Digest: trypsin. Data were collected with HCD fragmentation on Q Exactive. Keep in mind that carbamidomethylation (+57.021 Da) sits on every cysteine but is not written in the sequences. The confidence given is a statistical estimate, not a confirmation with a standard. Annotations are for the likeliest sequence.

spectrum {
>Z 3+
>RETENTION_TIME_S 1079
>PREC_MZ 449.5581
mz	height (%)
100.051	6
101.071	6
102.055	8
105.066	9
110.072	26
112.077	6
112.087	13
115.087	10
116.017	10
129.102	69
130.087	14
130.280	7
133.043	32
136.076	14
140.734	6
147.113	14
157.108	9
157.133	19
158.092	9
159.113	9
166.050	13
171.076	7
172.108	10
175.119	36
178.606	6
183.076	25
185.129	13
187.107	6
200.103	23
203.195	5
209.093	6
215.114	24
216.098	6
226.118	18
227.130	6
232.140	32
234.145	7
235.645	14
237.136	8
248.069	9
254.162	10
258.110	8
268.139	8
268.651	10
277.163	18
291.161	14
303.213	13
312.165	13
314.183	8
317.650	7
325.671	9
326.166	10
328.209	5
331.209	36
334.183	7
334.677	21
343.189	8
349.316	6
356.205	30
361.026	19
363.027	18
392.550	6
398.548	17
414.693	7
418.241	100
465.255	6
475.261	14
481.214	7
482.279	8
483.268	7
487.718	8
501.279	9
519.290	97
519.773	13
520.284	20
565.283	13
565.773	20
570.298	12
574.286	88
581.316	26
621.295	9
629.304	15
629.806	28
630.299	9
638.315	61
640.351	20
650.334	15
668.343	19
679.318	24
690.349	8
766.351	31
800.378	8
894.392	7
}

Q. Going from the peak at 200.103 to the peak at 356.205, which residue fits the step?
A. With a residue mass of 156.101, arginine (R) matches the gap of 156.102.

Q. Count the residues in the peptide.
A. It has 12 residues.

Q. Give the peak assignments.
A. 175.119 is y1 +R; 232.140 is y2 +G; 331.209 is y3 +V; 418.241 is y4 +S; 519.290 is y5 +T; 679.318 is y6 +C; 766.351 is y7 +S; 574.286 is y10++ +RPQ; 638.315 is y11++ +Q; 200.103 is b2 +AQ; 356.205 is b3 +R; 178.606 is b3++; 227.130 is b4++ +P; 581.316 is b5 +Q; 291.161 is b5++; 668.343 is b6 +S; 334.677 is b6++; 414.693 is b7++ +C; 157.108 is y1-H2O; 158.092 is y1-NH3; 215.114 is y2-NH3; 314.183 is y3-NH3; 501.279 is y5-H2O; 487.718 is y9-NH3++; 565.283 is y10-H2O++; 565.773 is y10-NH3++; 629.304 is y11-H2O++; 629.806 is y11-NH3++; 183.076 is b2-NH3; 650.334 is b6-H2O; 325.671 is b6-H2O++; 326.166 is b6-NH3++; 172.108 is a2; 328.209 is a3; 640.351 is a6; 159.113 is int(SV-CO); 187.107 is int(SV); 216.098 is int(QS); 226.118 is int(PQ); 248.069 is int(SC); 254.162 is int(RP); 101.071 is imm(Q); 112.087 is imm(R-NH3); 133.043 is imm(C(cam))

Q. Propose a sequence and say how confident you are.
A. AQRPQSCTSVGR
Probability correct: 99%

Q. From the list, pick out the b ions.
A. b2, b3, b4, b5, b6 and b7.